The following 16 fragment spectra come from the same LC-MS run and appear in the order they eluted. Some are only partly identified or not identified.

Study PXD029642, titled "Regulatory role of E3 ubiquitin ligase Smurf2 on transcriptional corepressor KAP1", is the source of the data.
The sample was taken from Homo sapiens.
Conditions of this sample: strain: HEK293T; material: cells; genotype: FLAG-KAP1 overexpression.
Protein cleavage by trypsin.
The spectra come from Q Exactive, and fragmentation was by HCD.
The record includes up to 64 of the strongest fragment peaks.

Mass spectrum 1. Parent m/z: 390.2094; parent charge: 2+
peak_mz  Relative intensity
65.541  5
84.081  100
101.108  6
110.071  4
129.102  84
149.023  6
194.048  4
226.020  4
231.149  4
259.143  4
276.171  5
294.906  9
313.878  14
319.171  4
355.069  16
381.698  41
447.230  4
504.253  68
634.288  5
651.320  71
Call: KFGQGSR
Reliability: very likely
Modifications: none
Source protein: Small ribosomal subunit protein uS14 (RPS29, P62273)
Protein's organism: Homo sapiens
Order not fixed by the main ion series: G5-R7
What each peak is:
84.08: immonium K-NH3
101.11: a1
259.14: b2-NH3
276.17: b2
319.17: y3
381.70: p-NH3 2+
447.23: y4
504.25: y5
634.29: y6-NH3
651.32: y6

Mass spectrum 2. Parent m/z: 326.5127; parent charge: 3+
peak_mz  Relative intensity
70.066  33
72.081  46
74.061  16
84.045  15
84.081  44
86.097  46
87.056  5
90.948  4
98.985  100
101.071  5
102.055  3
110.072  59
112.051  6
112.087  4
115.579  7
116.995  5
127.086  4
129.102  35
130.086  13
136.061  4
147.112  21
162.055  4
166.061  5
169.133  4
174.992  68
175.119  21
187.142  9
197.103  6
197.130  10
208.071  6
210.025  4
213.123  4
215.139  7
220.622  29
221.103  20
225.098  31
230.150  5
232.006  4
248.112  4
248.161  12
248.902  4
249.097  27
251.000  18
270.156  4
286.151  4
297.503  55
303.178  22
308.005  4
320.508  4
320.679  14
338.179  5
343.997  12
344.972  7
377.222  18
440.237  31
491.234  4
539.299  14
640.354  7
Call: SHLTVHQR
Reliability: near certain
Modifications: none
Order not fixed by the main ion series: none
What each peak is:
72.08: immonium V
74.06: immonium T
84.05: immonium Q-NH3
86.10: immonium L/I
101.07: immonium Q
110.07: immonium H
112.09: immonium R-NH3
175.12: y1
197.10: a2
220.62: y3 2+
225.10: b2
270.16: y4 2+
286.15: y2-NH3
297.50: y7 3+
303.18: y2
320.51: p-H2O 3+
320.68: y5 2+
338.18: b3
377.22: y6 2+
440.24: y3
539.30: y4
640.35: y5

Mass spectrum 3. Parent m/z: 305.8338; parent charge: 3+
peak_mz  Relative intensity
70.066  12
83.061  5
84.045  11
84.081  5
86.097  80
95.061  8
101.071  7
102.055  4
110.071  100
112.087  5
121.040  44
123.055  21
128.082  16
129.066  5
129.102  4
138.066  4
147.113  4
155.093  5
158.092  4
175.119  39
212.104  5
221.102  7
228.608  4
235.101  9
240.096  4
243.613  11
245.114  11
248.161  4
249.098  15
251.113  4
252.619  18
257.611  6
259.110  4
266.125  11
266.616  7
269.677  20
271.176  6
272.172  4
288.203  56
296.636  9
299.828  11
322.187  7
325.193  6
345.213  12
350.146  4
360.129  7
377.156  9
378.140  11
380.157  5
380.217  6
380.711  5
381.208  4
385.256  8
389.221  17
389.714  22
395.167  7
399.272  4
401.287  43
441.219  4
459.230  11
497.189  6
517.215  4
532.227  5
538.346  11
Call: QQEEILR
Reliability: toss-up
What each peak is:
84.05: immonium E-H2O
86.10: immonium L/I
101.07: a1
102.06: immonium E
112.09: immonium R-NH3
158.09: y1-NH3
175.12: y1
240.10: b2-NH3
271.18: y2-NH3
288.20: y2
299.83: p-H2O 3+
401.29: y3

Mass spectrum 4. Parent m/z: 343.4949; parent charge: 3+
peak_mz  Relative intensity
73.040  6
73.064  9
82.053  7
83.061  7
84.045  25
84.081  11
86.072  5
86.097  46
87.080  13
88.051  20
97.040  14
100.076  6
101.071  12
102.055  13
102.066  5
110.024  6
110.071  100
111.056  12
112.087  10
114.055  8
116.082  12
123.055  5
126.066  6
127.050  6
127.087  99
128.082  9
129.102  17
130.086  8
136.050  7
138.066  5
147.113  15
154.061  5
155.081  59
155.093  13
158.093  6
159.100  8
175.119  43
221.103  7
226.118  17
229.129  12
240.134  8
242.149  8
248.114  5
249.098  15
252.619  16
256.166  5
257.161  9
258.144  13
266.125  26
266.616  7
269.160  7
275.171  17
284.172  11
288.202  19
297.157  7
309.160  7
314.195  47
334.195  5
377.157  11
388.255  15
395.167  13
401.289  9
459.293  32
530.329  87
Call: unknown

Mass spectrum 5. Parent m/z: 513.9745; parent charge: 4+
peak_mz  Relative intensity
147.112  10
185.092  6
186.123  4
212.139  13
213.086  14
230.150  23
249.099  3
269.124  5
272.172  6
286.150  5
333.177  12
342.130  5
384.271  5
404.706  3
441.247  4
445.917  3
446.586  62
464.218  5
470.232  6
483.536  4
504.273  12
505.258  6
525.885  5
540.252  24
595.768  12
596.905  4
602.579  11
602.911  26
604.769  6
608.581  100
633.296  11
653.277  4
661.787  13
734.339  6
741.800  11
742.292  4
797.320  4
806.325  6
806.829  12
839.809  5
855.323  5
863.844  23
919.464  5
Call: TKPDEC(cam)NEC(cam)GKTYHGEK
Reliability: near certain
Modifications: carbamidomethylation on C6 and carbamidomethylation on C9
Source protein: RB-associated KRAB zinc finger protein (RBAK, Q9NYW8)
Protein's organism: Homo sapiens
Order not fixed by the main ion series: T1-K2, G10-K11, G15-E16
What each peak is:
147.11: y1
185.09: internal-PD-CO
186.12: internal-GK
212.14: b2-H2O
213.09: internal-PD
230.15: b2
333.18: y3
342.13: internal-PDE
470.23: y4
540.25: y9 2+
595.77: y10-H2O 2+
604.77: y10 2+
608.58: y15 3+
633.30: y5
653.28: y11-NH3 2+
661.79: y11 2+
734.34: y6
741.80: y12 2+
797.32: y13-H2O 2+
806.33: y13 2+
855.32: y14-NH3 2+
863.84: y14 2+
919.46: y8

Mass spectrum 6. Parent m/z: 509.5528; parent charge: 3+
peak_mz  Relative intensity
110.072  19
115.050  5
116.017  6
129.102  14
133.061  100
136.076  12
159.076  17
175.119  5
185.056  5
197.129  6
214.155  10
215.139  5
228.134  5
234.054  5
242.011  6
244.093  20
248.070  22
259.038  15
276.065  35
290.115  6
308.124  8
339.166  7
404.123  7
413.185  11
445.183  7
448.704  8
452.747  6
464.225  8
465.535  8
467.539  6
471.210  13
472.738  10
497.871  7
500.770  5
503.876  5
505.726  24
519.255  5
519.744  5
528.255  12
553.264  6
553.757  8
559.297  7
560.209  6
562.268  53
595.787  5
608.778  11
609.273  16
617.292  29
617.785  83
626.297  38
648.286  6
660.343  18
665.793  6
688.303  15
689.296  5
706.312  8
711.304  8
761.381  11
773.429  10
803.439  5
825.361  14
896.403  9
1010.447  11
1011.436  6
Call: none found

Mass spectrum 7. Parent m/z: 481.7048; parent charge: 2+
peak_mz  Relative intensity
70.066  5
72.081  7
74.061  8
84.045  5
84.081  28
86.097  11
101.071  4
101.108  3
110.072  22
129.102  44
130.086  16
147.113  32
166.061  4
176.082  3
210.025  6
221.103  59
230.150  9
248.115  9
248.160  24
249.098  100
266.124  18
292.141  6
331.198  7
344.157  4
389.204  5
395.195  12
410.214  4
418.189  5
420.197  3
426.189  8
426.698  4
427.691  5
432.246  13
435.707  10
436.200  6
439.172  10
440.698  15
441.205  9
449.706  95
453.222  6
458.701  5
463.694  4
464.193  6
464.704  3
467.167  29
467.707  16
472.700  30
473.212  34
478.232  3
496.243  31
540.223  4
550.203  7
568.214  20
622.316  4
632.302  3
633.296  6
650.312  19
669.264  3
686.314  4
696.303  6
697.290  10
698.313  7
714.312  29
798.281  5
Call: unassigned

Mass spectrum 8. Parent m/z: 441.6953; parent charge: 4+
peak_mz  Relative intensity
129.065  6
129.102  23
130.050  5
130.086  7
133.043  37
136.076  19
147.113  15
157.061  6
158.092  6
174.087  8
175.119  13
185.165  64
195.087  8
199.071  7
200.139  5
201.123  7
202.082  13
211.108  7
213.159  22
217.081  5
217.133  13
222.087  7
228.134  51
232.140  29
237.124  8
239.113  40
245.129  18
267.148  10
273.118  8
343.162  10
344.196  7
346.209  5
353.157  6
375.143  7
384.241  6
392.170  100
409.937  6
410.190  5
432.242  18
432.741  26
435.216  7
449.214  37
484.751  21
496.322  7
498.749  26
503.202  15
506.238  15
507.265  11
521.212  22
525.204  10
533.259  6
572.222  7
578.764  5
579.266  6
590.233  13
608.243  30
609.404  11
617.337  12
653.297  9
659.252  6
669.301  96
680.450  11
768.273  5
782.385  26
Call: THNGDKPFVC(cam)SEC(cam)GR
Reliability: near certain
Modifications: carbamidomethylation on C10 and carbamidomethylation on C13
Source protein: Zinc finger protein 460 (ZNF460, Q14592)
Protein's organism: Homo sapiens
Order not fixed by the main ion series: T1-H2, G4-D5, P7-F8
What each peak is:
133.04: immonium C(cam)
158.09: y1-NH3
175.12: y1
232.14: y2
239.11: b2
344.20: internal-PFV
353.16: b3
375.14: y3-NH3
392.17: y3
449.21: b8 2+
498.75: b9 2+
503.20: y4-H2O
521.21: y4
525.20: b5
578.76: b10 2+
579.27: b10 2+ 13C
590.23: y5-H2O
608.24: y5
653.30: b6
768.27: y6

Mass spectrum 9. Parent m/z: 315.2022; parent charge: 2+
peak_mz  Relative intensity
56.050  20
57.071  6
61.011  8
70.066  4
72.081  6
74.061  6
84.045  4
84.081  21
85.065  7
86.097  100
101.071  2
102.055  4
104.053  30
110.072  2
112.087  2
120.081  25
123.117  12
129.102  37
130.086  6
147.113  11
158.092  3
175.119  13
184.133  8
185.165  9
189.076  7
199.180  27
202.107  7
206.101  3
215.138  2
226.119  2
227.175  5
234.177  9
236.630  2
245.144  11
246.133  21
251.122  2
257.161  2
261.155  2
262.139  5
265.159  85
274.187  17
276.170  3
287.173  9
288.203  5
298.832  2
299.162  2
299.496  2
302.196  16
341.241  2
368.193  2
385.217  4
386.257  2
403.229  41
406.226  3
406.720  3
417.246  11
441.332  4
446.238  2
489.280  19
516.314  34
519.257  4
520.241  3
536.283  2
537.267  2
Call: ILAAGGK
Reliability: toss-up
What each peak is:
84.08: immonium K-NH3
86.10: immonium L/I
129.10: y1-H2O
130.09: y1-NH3
147.11: y1
199.18: a2
227.18: b2
261.16: y3
403.23: y5
516.31: y6

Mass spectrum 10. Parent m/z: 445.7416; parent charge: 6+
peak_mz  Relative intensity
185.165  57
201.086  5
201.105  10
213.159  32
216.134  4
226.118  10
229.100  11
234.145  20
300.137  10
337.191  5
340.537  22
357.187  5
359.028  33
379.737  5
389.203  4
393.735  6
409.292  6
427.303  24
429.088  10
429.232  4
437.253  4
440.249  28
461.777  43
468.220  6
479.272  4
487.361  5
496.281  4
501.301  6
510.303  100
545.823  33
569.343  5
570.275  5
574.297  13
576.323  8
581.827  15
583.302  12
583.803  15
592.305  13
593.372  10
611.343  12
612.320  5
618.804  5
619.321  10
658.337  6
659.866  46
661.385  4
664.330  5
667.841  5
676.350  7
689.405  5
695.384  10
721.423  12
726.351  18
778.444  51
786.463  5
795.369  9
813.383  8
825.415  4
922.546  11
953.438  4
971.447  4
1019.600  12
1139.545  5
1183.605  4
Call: IVAERPGTNSTGPAPMAPPRAPGPLSK
Reliability: very likely
Modifications: none
Source protein: Transcription intermediary factor 1-beta (TRIM28, Q13263)
Protein's organism: Homo sapiens
Order not fixed by the main ion series: I1-V2, A3-R5, P6-G12, P19-P22, G23-L25, S26-K27
What each peak is:
185.17: a2
201.09: internal-AE
201.11: internal-PM-CO
213.16: b2
216.13: y2-H2O
226.12: internal-GPA
229.10: internal-PM
234.15: y2
300.14: internal-APM
340.54: y10 3+
357.19: internal-AER
440.25: y13 3+
461.78: y9 2+
479.27: internal-PRAPG
496.28: y15 3+
501.30: y5
510.30: y10 2+
545.82: y11 2+
569.34: b5
576.32: internal-PPRAPG
583.30: b12-H2O 2+
583.80: b12-H2O 2+ 13C
592.31: b12 2+
611.34: y12 2+
659.87: y13 2+
667.84: b14-NH3 2+
676.35: b14 2+
695.38: y14 2+
922.55: y9
1019.60: y10
1183.61: b12

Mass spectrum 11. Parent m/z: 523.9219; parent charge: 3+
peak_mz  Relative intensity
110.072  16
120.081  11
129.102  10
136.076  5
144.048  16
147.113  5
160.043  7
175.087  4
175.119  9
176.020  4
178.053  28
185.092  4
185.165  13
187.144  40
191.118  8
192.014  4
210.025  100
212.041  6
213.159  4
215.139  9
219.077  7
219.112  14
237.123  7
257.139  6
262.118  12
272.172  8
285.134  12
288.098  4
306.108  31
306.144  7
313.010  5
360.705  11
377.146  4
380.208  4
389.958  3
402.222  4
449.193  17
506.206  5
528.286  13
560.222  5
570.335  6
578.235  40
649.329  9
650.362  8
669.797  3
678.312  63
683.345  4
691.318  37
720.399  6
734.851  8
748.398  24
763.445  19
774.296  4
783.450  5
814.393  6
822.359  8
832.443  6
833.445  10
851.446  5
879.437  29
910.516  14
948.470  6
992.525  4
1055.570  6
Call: TLYRDVMLENC(cam)R
Reliability: near certain
Modifications: carbamidomethylation on C11
Order not fixed by the main ion series: Y3-D5, N10-C11
What each peak is:
136.08: immonium Y
175.12: y1
187.14: a2
215.14: b2
449.19: y3
560.22: y4-H2O
578.24: y4
649.33: b5
669.80: y10-NH3 2+
678.31: y10 2+
691.32: y5
720.40: a6
734.85: y11 2+
748.40: b6
822.36: y6
851.45: a7
879.44: b7
992.53: b8

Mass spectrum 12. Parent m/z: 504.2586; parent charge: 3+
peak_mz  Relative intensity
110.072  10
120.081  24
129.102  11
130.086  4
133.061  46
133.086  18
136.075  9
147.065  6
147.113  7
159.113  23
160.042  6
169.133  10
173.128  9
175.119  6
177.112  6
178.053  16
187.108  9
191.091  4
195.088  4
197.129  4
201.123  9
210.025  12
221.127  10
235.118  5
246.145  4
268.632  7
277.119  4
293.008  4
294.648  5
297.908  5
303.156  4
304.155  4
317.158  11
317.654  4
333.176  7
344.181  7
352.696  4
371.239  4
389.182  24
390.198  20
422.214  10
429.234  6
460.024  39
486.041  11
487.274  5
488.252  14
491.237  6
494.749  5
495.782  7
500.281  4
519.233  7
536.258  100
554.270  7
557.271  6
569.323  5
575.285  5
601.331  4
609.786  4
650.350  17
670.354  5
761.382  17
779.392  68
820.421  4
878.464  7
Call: HGINNPVEFIGGEK
Reliability: near certain
Modifications: none
Source protein: Zinc finger protein 614 (ZNF614, Q8N883)
Protein's organism: Homo sapiens
Order not fixed by the main ion series: H1-G2, I3-N4, F9-I10, G12-E13
What each peak is:
110.07: immonium H
120.08: immonium F
129.10: y1-H2O
130.09: y1-NH3
147.11: y1
169.13: internal-PV-CO
195.09: b2
197.13: internal-PV
268.63: b5 2+
277.12: internal-EF
317.16: b6 2+
333.18: y3
390.20: y4
422.21: b4
519.23: b5-NH3
536.26: b5
650.35: y6
761.38: y7-H2O
779.39: y7
878.46: y8

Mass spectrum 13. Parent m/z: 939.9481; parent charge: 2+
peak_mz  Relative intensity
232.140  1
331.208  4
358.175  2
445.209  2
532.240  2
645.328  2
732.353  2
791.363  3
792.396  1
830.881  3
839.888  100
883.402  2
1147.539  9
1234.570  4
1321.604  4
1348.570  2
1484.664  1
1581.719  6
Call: no peptide assigned

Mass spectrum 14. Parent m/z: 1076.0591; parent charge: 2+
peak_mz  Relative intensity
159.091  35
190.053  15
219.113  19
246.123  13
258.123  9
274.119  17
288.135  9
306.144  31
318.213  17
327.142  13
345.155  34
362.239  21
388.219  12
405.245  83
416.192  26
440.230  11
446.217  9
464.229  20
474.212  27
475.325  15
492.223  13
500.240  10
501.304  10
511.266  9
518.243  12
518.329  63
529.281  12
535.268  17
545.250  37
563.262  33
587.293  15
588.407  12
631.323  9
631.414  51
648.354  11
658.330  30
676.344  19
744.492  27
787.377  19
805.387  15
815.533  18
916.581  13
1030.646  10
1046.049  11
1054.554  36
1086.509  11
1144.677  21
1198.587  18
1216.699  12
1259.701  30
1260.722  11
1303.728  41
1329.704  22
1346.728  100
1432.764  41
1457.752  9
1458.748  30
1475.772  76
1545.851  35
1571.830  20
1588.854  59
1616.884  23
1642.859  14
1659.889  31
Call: not identified

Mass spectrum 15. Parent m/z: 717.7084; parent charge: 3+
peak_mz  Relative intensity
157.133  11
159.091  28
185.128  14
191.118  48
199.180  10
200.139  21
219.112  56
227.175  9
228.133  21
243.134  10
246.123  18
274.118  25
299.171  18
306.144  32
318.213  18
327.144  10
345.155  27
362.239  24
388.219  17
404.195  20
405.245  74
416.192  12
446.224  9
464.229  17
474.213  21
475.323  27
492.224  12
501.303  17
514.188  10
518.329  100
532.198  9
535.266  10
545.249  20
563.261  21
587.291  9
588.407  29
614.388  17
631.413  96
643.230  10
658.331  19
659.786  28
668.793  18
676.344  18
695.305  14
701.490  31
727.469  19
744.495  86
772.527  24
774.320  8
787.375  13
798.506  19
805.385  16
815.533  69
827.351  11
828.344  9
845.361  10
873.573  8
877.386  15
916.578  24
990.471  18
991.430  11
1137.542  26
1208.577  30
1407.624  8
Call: no peptide assigned

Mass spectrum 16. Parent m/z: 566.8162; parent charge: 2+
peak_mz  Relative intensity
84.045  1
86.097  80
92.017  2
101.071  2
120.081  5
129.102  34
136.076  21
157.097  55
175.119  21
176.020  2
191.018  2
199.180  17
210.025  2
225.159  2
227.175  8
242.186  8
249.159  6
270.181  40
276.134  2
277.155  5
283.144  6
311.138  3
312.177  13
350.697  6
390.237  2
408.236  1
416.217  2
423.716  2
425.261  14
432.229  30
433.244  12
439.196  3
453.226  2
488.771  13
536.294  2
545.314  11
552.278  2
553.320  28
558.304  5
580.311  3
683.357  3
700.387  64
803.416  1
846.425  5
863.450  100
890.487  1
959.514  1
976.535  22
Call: RYIFQLHR
Reliability: likely
Other candidates: RIYFQLHR, long shot
What each peak is under the best match:
84.05: immonium Q-NH3
86.10: immonium L/I
101.07: immonium Q
120.08: immonium F
136.08: immonium Y
175.12: y1
249.16: internal-YI-CO
276.13: internal-FQ
277.16: internal-YI
312.18: y2
350.70: y5 2+
408.24: y3-NH3
425.26: y3
488.77: y7 2+
536.29: y4-NH3
552.28: internal-YIFQ
553.32: y4
558.30: p-NH3 2+
683.36: y5-NH3
700.39: y5
959.51: y7-NH3
976.54: y7